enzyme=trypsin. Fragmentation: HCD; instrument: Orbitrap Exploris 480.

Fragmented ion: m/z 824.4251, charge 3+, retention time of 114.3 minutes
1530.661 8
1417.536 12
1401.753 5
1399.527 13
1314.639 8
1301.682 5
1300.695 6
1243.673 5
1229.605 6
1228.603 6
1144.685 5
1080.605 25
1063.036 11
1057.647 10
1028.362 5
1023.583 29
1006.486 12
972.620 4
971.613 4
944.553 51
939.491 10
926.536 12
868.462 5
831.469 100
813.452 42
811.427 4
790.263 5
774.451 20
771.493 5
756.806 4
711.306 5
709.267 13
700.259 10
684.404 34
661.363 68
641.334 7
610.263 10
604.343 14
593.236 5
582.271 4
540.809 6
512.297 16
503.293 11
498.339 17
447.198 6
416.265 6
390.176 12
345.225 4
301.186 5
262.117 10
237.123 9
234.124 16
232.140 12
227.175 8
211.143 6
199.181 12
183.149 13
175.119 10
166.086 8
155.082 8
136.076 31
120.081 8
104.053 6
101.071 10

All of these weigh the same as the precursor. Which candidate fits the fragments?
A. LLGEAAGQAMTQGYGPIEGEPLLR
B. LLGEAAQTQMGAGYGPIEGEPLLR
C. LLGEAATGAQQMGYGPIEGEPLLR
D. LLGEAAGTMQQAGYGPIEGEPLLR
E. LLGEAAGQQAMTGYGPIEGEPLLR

E (LLGEAAGQQAMTGYGPIEGEPLLR).

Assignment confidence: confident, 99%
Peak assignments: 175.119 [y1], 498.339 [y4], 684.404 [y6], 813.452 [y7], 926.536 [y8], 1023.583 [y9], 512.297 [y9²⁺], 1080.605 [y10], 540.809 [y10²⁺], 1243.673 [y11], 1300.695 [y12], 1401.753 [y13], 227.175 [b2], 868.462 [b9], 939.491 [b10], 1228.603 [b13], 503.293 [y9-H2O²⁺], 199.181 [a2], 101.071 [Imm-Q], 104.053 [Imm-M], 136.076 [Imm-Y], 1229.605 [b13 13C]
Likely co-fragmented peptide: NFQGYTTDDC(cam)NTLIGLGTSAIGR [z=3] - 232.140 [y2], 262.117 [b2], 345.225 [y3], 390.176 [b3], 416.265 [y4], 447.198 [b4], 604.343 [y6], 610.263 [b5], 661.363 [y7], 774.451 [y8], 831.469 [y9], 944.553 [y10], 1057.647 [y11], 1417.536 [b12]